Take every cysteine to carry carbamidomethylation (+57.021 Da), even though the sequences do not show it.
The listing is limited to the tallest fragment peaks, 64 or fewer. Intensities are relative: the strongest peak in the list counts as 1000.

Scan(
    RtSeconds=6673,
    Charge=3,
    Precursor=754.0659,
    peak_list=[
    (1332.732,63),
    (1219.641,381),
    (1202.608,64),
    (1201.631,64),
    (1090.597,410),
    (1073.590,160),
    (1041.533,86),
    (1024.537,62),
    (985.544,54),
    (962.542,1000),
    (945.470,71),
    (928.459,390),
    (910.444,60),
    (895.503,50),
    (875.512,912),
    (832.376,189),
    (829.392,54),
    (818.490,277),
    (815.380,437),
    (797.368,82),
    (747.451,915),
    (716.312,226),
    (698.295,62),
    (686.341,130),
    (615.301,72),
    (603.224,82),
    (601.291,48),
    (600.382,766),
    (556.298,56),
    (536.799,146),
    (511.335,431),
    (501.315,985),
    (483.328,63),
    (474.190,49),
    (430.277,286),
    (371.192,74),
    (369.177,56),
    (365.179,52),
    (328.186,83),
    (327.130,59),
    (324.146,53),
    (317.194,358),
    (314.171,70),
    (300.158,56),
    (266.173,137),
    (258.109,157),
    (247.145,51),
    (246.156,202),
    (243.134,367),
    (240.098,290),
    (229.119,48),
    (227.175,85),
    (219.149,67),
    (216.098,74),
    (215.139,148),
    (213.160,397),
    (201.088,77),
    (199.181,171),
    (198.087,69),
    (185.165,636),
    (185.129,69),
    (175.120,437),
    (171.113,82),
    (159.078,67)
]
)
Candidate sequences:
  VLDSAEAELLEQSGAFVALAAR | 99%
PTMs: none
Elemental formula: C99H162N26O34
Monoisotopic mass: 2259.1747 Da
Explained intensity: 85%
Bonds covered: 18 of 21
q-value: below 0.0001
From protein: Amidohydrolase domain protein (MXAN_5118, Q1D251)
Location: 259-280
Observed mass: 2259.176 Da
Peak labels: 159.078 internal-SA, 171.113 internal-VA, 175.120 y1, 185.129 internal-AL, 185.165 a2, 198.087 internal-QS-H2O, 199.181 internal-LL-CO, 201.088 internal-AE, 213.160 b2, 215.139 internal-EL-CO, 216.098 internal-QS, 219.149 internal-FV-CO, 227.175 internal-LL, 229.119 internal-LD, 240.098 internal-EQ-H2O, 243.134 internal-EL, 246.156 y2, 247.145 internal-FV, 258.109 internal-EQ, 314.171 internal-AEL, 317.194 y3, 328.186 b3, 371.192 internal-LEQ, 430.277 y4, 501.315 y5, 536.799 y11-H2O++, 600.382 y6, 615.301 b6, 686.341 b7, 747.451 y7, 797.368 b8-H2O, 815.380 b8, 818.490 y8, 875.512 y9, 910.444 b9-H2O, 928.459 b9, 962.542 y10, 1041.533 b10, 1090.597 y11, 1201.631 y12-H2O, 1202.608 y12-NH3, 1219.641 y12, 1332.732 y13

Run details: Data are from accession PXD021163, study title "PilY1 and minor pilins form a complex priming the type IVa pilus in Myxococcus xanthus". The sample originates from Myxococcus xanthus DK 1622. The protease used was trypsin. The peptides were measured on Q Exactive.